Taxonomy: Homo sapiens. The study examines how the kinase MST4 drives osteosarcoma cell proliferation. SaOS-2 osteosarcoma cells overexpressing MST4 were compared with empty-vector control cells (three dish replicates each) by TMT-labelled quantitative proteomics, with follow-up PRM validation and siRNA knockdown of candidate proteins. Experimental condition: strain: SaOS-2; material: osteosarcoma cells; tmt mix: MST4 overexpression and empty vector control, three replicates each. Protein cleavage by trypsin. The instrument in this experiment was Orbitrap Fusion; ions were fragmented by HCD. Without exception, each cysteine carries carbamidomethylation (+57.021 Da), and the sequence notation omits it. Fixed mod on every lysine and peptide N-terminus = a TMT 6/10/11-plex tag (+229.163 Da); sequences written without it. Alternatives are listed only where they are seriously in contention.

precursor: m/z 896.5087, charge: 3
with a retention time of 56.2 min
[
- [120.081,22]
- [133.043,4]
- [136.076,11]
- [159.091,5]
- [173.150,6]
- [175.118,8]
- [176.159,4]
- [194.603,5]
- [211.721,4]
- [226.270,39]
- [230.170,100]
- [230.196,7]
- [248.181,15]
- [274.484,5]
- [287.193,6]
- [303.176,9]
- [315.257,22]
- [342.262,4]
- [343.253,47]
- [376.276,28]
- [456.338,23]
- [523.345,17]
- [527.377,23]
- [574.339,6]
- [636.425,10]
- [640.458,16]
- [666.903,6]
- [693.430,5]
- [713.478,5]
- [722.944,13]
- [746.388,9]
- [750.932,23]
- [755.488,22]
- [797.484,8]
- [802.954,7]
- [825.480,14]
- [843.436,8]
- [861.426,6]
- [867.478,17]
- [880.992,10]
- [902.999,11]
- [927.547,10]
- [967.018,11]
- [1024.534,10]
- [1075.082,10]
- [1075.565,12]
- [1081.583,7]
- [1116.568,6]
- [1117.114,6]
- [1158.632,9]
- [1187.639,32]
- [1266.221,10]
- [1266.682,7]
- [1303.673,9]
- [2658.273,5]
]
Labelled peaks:
376.28  y1
523.35  y2
636.43  y3
1187.64  y8
880.99  y11²⁺
967.02  y13²⁺
1024.53  y14²⁺
343.25  b1
456.34  b2
527.38  b3
640.46  b4
755.49  b5
927.55  b7
693.43  b9²⁺
750.93  b10²⁺
315.26  a1
574.34  internal-DTK
120.08  immonium F
230.17  cleaved tag
Suggested sequence: IIALDGDTKN[Deamidated]STFSEIFK
Probability: 99%
Other candidates: -
Mods: deamidation on N10
Chemical formula: C114[13C]12H202N23[15N]3O37
Theoretical neutral mass: 2686.5038 Da
Precursor error: +0.2 ppm
Cleavages seen: 11 of 17
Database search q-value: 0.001
Measured neutral mass: 2686.504 Da
Order not fixed by the main ion series: G6-D7, T8-K9, S11-E15